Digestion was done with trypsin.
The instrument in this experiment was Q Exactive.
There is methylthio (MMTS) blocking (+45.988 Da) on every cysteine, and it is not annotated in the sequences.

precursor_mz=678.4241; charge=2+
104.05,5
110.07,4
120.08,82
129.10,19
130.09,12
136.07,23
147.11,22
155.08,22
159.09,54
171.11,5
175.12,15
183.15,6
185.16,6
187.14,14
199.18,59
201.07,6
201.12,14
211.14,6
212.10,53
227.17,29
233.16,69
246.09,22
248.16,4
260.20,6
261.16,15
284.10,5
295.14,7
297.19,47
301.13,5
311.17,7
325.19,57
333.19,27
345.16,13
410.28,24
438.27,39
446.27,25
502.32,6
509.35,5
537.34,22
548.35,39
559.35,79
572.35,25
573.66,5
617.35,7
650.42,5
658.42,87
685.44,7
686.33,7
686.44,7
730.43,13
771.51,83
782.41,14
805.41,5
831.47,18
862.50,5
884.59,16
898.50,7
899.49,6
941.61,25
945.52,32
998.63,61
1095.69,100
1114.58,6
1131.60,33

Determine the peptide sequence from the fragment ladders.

The precursor at m/z 678.4241, charge 2+, has a neutral mass of 1354.834 Da.

y ladder as read from the C-terminus, with water plus a proton (19.018) as the base:
y1 175.12: +156.10 = R
y3 333.19: +158.07 = a gap consistent with A + S, or G + T
y4 446.27: +113.08 = L/I
y5 559.35: +113.08 = L/I
y6 658.42: +99.07 = V
y7 771.51: +113.09 = L/I
y8 884.59: +113.08 = L/I
y9 941.61: +57.02 = G
y10 998.63: +57.02 = G
y11 1095.69: +97.06 = P
From the last y ion up to MH+: 260.15 = a gap consistent with F + L/I

What the steps support is {260.15}PGGLLVLL{158.07}R; they leave the rest open. I and L are not distinguished.

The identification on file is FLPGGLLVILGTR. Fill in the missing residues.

FL weighs 260.152, for the gap of 260.15.
GT weighs 158.069, for the gap of 158.07.
Peptide mass: 1354.834 Da (calculated).

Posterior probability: 0.99
Assigned peaks:
ion	m/z
y1	175.12
y3	333.19
y4	446.27
y5	559.35
y6	658.42
y7	771.51
y8	884.59
y9	941.61
y10	998.63
y11	1095.69
y11++	548.35
b2	261.16
a2	233.16
int. PG	155.08
int. GL	171.11
int. LP-CO	183.15
int. LP	211.14
int. PGG	212.10
int. LPGG	325.19
int. PGGLL	438.27
int. PGGLLV	537.34
immonium F	120.08
Probably co-isolated: LLWNTLDELLK/2 at m/z 679.39, with y1 147.11, b2 227.17, y2 260.20, y4 502.32, y5 617.35, y6 730.43, y7 831.47, y9 1131.60